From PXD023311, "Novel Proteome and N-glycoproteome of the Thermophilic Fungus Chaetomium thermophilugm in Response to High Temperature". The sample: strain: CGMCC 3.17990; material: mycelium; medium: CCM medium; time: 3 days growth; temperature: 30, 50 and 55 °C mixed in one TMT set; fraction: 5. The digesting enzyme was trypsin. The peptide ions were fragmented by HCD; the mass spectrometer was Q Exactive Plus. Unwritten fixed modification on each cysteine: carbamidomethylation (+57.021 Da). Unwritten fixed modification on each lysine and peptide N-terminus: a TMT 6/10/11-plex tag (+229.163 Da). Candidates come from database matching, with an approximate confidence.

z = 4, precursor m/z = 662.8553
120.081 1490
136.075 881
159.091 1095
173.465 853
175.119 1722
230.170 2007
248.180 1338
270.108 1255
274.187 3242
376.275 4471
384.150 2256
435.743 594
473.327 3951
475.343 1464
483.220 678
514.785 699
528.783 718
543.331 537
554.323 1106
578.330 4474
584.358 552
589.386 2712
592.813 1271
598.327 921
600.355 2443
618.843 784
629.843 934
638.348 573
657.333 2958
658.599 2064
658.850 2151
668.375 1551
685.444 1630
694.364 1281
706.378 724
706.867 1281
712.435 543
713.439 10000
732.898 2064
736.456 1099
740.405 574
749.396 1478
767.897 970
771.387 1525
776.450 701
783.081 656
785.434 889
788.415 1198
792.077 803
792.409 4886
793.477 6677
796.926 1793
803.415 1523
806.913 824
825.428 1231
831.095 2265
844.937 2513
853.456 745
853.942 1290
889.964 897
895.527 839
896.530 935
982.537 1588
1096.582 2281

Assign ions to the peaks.
175.119 y1, 274.187 y2, 554.323 y7++, 618.843 y8++, 668.375 y9++, 732.898 y10++, 796.926 y11++, 889.964 y12++, 435.743 b5++, 528.783 b6++, 592.813 b7++, 657.333 b8++, 706.867 b9++, 771.387 b10++, 806.913 b11++, 706.378 b13+++, 749.396 b14+++, 792.409 b15+++, 825.428 b16+++, 788.415 y11-NH3++, 853.456 b5-NH3, 658.599 precursor-NH3++++, 120.081 immonium F, 159.091 immonium W, 230.170 intact tag, 658.850 precursor-NH3++++ iso1

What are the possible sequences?
RPLNCWQEVEAFKEEVR [99%]

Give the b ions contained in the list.
b5, b6, b7, b8, b9, b10, b11, b13, b14, b15 and b16.

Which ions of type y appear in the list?
y1, y2, y7, y8, y9, y10, y11 and y12.

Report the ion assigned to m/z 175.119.
What appears at m/z 175.119 is y1, namely the last residue (R), charge 1+.

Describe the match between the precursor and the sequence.
The m/z calculates to 662.8559, so the error is -1.0 ppm.